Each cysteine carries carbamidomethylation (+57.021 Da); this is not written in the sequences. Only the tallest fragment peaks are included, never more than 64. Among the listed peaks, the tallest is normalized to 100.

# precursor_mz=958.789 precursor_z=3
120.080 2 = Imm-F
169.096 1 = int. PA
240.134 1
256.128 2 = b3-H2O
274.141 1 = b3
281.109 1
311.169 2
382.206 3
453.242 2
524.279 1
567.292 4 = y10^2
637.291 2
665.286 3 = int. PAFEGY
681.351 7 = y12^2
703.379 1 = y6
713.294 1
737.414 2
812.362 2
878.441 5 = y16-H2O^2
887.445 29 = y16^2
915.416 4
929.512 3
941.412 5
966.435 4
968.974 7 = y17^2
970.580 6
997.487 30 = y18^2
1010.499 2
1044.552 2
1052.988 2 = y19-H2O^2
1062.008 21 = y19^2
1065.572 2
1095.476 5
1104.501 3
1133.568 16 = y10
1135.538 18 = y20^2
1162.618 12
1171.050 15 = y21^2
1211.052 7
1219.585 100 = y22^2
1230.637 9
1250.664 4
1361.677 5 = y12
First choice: TATYPAFEGYPLSDIDTVTEGEVSRR [90%]
Elemental formula: C126H192N32O45; Cleavages seen: 11 of 25; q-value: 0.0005; Protein match: Uncharacterized protein (PPAR00522_LOCUS15349, A0A7S0VA47); Observed mass: 2873.345 Da; Residues whose order the peaks leave open: T1-T3, P11-D14, I15-D16, T17-E20, G21-R26

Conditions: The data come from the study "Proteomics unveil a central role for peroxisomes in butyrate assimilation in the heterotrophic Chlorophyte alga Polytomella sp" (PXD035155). The sample was prepared from Polytomella sp. SAG 198.80. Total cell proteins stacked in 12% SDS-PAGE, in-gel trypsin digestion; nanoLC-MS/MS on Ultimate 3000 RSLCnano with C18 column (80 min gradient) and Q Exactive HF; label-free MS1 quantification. Recorded for this sample: strain: SAG 198.80; material: cells; medium: HAP medium with acetate (1 gC/L); time: exponential growth phase. Digestion enzyme: trypsin. Spectrometer: Q Exactive HF.